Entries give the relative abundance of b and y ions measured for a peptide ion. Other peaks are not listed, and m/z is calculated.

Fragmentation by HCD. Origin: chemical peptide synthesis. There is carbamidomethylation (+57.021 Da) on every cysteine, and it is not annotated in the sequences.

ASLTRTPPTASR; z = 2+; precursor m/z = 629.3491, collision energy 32
[159.076, 110] b2
[175.119, 440] y1
[262.151, 80] y2
[272.160, 30] b3
[314.674, 40] y6++
[333.188, 50] y3
[373.208, 80] b4
[412.735, 20] b8++
[443.249, 40] y8++
[463.259, 30] b9++
[493.773, 60] y9++
[498.777, 40] b10++
[529.309, 240] b5
[531.289, 80] y5
[542.293, 40] b11++
[550.315, 70] y10++
[593.831, 40] y11++
[628.341, 1000] y6
[630.357, 290] b6
[729.389, 480] y7
[925.510, 150] b9
[996.547, 190] b10
[1083.579, 190] b11

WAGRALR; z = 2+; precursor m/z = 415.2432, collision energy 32
[175.119, 1000] y1
[258.124, 145] b2
[258.174, 12] y4++
[286.685, 145] y5++
[288.203, 60] y2
[322.204, 289] y6++
[359.240, 253] y3
[471.246, 133] b4
[542.283, 145] b5
[572.363, 133] y5
[643.400, 145] y6
[655.367, 289] b6

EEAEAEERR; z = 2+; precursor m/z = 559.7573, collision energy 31
[175.119, 480] y1
[259.092, 320] b2
[330.130, 180] b3
[330.675, 530] y5++
[331.220, 470] y2
[395.196, 50] y6++
[430.715, 1000] y7++
[459.172, 130] b4
[460.263, 170] y3
[495.236, 560] y8++
[530.209, 60] b5
[589.305, 40] y4
[659.252, 80] b6
[660.342, 100] y5
[788.294, 60] b7
[789.385, 50] y6
[860.422, 70] y7
[944.396, 170] b8

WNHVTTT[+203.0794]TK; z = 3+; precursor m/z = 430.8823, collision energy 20
[147.113, 440] y1
[248.160, 270] y2
[301.130, 1000] b2
[438.188, 850] b3
[537.257, 480] b4
[552.780, 410] y8++
[638.305, 70] b5